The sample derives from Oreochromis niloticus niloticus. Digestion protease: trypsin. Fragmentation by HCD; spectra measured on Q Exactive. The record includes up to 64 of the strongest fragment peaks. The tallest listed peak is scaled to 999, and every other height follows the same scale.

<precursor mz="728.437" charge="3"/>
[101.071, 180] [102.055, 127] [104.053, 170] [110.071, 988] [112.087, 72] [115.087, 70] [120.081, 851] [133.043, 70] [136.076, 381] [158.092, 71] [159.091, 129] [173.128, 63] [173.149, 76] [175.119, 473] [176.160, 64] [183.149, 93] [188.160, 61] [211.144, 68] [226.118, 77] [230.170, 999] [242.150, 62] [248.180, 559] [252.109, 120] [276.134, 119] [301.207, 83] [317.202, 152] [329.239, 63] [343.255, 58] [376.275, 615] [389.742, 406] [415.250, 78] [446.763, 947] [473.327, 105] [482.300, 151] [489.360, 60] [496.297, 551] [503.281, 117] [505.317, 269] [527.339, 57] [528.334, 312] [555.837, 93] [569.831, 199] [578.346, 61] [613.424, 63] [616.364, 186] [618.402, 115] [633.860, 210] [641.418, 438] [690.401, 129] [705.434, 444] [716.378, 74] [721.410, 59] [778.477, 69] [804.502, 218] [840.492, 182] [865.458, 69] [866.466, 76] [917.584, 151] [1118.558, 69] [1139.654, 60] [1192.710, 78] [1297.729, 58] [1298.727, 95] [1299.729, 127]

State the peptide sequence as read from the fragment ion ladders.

Precursor (3+) at m/z 728.437: neutral mass 2182.289 Da.

y series, read from the C-terminus, starting from water plus a proton (19.018):
y1 376.275: +357.257 = K(+229.16)
y2 505.317: +129.042 = E
y3 618.402: +113.085 = L/I
y4 705.434: +87.032 = S
y5 804.502: +99.068 = V
y6 917.584: +113.082 = L/I
y8 1192.710: +275.126 = maybe F + Q; order not shown
Subtract the last y ion from the whole peptide (MH+): 990.59 = a stretch that the mass alone does not identify

Start at 1.007 (a proton) and follow the b series from the N-terminus:
b1 301.207: +300.200 = A with the terminal +229.16
b2 415.250: +114.043 = N
b3 528.334: +113.084 = L/I
b4 641.418: +113.084 = L/I
b5 778.477: +137.059 = H

Joining the ladders at b 778.477 and y 1192.710: 213.12 = maybe G + R, or N + V; order not shown

From these steps alone: (+229.16)-ANLLH[gap 213.12][gap 275.126]LVSLEK(+229.16). L is written for L/I.

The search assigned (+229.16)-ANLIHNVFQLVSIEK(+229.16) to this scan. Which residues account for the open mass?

NV weighs 213.111, for the gap of 213.12.
FQ weighs 275.127, for the gap of 275.126.
Whole peptide: calculated 2182.288 Da, measured 2182.289.

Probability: 99%
Peak assignments:
- 101.071: imm. Q
- 102.055: imm. E
- 110.071: imm. H
- 120.081: imm. F
- 230.170: intact tag
- 242.150: int(QL)
- 252.109: int(HN)
- 276.134: int(FQ)
- 301.207: b(1)
- 376.275: y(1)
- 389.742: b(5)^2
- 415.250: b(2)
- 446.763: b(6)^2
- 496.297: b(7)^2
- 505.317: y(2)
- 528.334: b(3)
- 569.831: b(8)^2
- 613.424: a(4)
- 618.402: y(3)
- 633.860: b(9)^2
- 641.418: b(4)
- 690.401: b(10)^2
- 705.434: y(4)
- 778.477: b(5)
- 804.502: y(5)
- 917.584: y(6)
- 1192.710: y(8)